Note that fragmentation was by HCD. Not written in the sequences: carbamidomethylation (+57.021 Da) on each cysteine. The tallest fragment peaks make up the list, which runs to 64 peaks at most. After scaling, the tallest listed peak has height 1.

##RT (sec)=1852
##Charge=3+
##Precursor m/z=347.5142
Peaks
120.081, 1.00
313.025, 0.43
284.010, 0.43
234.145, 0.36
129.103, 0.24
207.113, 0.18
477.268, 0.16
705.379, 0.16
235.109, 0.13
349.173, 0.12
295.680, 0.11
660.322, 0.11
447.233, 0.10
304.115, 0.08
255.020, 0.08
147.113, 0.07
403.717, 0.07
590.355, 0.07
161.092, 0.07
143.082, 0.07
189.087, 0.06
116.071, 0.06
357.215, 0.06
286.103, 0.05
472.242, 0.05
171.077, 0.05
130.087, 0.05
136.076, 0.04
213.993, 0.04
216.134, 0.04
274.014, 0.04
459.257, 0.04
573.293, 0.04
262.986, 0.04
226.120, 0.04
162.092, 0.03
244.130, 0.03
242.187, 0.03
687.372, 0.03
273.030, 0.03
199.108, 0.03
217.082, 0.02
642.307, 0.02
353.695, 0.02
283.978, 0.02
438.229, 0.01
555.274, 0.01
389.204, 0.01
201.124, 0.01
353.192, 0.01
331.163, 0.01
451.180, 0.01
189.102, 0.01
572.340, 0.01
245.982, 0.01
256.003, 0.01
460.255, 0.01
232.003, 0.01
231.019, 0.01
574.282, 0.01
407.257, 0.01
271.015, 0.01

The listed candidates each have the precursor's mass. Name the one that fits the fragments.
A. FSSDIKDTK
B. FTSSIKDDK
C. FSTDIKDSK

C, which is FSTDIKDSK. Ion types: b and y; matched: 4 for A, 5 for B and 12 for C.

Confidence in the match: very high
Peak annotations: 147.11 [y1]; 234.15 [y2]; 349.17 [y3]; 477.27 [y4]; 590.36 [y5]; 295.68 [y5++]; 705.38 [y6]; 353.19 [y6++]; 403.72 [y7++]; 447.23 [y8++]; 235.11 [b2]; 451.18 [b4]; 129.10 [y1-H2O]; 130.09 [y1-NH3]; 216.13 [y2-H2O]; 331.16 [y3-H2O]; 459.26 [y4-H2O]; 572.34 [y5-H2O]; 687.37 [y6-H2O]; 438.23 [y8-H2O++]; 207.11 [a2]; 161.09 [int. ST-CO]; 171.08 [int. ST-H2O]; 189.09 [int. ST]; 217.08 [int. TD]; 242.19 [int. IK]; 244.13 [int. KD]; 286.10 [int. STD-H2O]; 304.12 [int. STD]; 357.22 [int. DIK]; 472.24 [int. DIKD]; 120.08 [imm. F]